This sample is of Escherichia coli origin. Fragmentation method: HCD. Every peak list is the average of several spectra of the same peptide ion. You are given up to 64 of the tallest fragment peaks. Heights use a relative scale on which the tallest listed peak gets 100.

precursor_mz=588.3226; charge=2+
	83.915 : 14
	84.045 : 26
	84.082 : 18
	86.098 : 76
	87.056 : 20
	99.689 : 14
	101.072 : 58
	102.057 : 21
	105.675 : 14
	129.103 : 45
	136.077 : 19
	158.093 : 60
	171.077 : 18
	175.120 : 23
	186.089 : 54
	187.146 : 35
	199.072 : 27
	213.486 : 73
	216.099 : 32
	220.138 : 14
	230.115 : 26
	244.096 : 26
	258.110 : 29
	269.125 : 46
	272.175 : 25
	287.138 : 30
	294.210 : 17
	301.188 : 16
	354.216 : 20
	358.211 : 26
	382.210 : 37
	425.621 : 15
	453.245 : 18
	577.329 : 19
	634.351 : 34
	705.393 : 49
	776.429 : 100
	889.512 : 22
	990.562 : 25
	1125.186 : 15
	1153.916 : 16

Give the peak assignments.
175.12 y1 +R, 577.33 y5, 634.35 y6 +G, 705.39 y7 +A, 776.43 y8 +A, 889.51 y9 +I, 990.56 y10 +T, 186.09 b2 +(cam)-GA, 287.14 b3 +T, 358.21 y3-NH3, 269.13 b3-H2O, 382.21 b4-H2O, 453.25 b5-H2O, 87.06 a1, 158.09 a2, 230.12 internal AGT, 86.10 imm. L/I

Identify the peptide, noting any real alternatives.
1. (cam)-GATIAAGTTVTR | 99%

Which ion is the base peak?
mz=776.429; ion=y8; description=the last 8 residues (AAGTTVTR), charge 1+

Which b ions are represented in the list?
b2 and b3.

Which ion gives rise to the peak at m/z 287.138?
m/z 287.138, ion b3, the first 3 residues (GAT), charge 1+.